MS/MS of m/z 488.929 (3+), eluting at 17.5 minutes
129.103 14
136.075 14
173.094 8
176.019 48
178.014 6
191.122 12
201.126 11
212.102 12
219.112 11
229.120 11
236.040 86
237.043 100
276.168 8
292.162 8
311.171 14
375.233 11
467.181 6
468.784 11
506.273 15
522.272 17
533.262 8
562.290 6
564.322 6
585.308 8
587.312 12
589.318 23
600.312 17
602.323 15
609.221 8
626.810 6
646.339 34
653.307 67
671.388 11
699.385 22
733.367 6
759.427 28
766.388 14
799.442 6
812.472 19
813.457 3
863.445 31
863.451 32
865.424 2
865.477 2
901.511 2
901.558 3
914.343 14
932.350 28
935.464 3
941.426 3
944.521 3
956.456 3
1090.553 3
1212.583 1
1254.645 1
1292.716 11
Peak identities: {"276.168": "y2", "375.233": "y3", "522.272": "y4", "653.307": "y5", "766.388": "y6", "863.445": "y7", "587.312": "y10++", "292.162": "b2", "602.323": "b5", "699.385": "b6", "812.472": "b7", "1090.553": "b9", "944.521": "y8-H2O", "585.308": "b5-NH3", "671.388": "a6", "311.171": "internal PNV", "136.075": "imm. Y"}
Peptide call: YKPNVPIMM(ox)VTR (confidence 80%); YKPNVPIM(ox)MVTR (confidence 15%)
Same sequence; the site is what is uncertain.
Precursor neutral mass: 1463.765 Da

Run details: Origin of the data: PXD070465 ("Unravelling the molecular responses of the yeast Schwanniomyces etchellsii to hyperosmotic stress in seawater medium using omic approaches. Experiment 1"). Recorded for this sample: organism: Schwanniomyces etchellsii; strain: CECT 11406; material: yeast cells. The protease here was trypsin. MS/MS acquired on TripleTOF 6600+.